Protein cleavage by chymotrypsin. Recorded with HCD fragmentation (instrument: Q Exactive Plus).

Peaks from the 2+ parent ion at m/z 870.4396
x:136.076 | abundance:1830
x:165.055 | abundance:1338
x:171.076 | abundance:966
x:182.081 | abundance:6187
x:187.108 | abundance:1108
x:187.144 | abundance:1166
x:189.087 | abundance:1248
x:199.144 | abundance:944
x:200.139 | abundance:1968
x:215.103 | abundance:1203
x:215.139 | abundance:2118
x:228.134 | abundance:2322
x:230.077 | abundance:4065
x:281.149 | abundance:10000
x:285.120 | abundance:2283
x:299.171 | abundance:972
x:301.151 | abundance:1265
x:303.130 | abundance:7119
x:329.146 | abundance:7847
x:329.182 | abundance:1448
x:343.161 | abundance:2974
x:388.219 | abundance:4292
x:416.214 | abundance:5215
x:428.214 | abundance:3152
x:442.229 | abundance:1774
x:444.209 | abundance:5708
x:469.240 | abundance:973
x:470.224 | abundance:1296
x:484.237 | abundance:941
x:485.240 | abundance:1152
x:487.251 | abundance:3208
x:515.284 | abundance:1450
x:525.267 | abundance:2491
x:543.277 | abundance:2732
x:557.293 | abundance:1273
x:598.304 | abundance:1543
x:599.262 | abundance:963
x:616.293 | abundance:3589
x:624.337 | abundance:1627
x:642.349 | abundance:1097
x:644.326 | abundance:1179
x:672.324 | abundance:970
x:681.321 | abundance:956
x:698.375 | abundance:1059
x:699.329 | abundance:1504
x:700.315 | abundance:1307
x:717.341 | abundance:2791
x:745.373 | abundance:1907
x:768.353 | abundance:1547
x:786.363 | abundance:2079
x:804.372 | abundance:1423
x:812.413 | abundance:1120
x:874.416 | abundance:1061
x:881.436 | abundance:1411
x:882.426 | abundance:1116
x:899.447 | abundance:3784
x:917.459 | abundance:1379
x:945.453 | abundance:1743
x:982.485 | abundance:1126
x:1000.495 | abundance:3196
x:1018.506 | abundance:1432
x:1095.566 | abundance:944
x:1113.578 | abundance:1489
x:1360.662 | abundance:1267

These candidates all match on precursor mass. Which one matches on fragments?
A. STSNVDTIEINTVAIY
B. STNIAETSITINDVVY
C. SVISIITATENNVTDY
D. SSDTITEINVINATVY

The peptide is STNIAETSITINDVVY (B).

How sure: 99%
Ion assignments: 136.076 (imm(Y)), 171.076 (b2-18), 182.081 (y1), 187.108 (int DV-28), 187.144 (int IT-28), 189.087 (b2), 199.144 (int VV), 200.139 (int NI-28), 215.103 (int DV), 215.139 (int IT), 228.134 (int NI), 230.077 (int ND), 281.149 (y2), 285.120 (b3-18), 299.171 (int NIA), 303.130 (b3), 329.146 (int NDV), 329.182 (int TNI), 343.161 (int IND), 388.219 (a4), 416.214 (b4), 428.214 (int NIAE), 442.229 (int INDV), 444.209 (int TIND), 469.240 (b5-18), 470.224 (b5-17), 487.251 (b5), 599.262 (b6-17), 616.293 (b6), 699.329 (b7-18), 700.315 (b7-17), 717.341 (b7), 786.363 (b8-18), 804.372 (b8), 899.447 (b9-18), 917.459 (b9), 1000.495 (b10-18), 1018.506 (b10), 1113.578 (b11-18), 1360.662 (b13)